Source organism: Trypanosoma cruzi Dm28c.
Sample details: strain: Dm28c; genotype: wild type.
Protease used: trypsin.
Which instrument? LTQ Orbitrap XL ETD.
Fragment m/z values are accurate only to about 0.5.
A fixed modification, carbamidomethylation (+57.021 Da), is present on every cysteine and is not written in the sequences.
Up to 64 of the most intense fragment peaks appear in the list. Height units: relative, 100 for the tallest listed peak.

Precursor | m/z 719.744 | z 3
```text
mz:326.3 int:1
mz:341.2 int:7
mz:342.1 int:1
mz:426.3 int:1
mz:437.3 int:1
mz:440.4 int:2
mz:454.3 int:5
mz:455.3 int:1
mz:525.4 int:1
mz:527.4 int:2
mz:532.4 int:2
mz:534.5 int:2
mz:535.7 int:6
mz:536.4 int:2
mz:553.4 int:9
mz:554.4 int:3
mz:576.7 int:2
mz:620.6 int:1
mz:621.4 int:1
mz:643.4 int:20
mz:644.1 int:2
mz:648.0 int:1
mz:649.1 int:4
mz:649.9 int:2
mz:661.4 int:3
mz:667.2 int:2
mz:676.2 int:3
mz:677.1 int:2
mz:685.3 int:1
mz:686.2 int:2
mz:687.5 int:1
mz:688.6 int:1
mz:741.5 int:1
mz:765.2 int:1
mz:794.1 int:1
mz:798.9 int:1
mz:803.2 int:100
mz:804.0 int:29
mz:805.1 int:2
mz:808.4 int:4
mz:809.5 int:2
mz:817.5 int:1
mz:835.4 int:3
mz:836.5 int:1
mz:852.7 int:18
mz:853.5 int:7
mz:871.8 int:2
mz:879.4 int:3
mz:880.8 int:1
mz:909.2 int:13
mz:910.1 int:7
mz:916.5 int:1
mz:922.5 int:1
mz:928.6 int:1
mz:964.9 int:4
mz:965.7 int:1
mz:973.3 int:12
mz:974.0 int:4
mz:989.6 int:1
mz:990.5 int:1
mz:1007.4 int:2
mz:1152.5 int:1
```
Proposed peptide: IVQLVPAPLTVEFTDGTTKK
How sure: 0.90
Could also be: none found
Chemical formula: C99H165N23O30
Calculated mass: 2156.2093 Da
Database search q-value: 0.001
Marked peaks: b3 341.2, b4 454.3, b4 isotope 455.3, y15^3+ 535.7, b5-NH3 536.4, b5 553.4, b5 isotope 554.4, y18-H2O^3+ or y18-NH3^3+ 643.4, y12-H2O^2+ 661.4, y15^2+ 803.2, y16^2+ 852.7, y8-H2O 879.4, y17^2+ 909.2, y18^2+ 973.3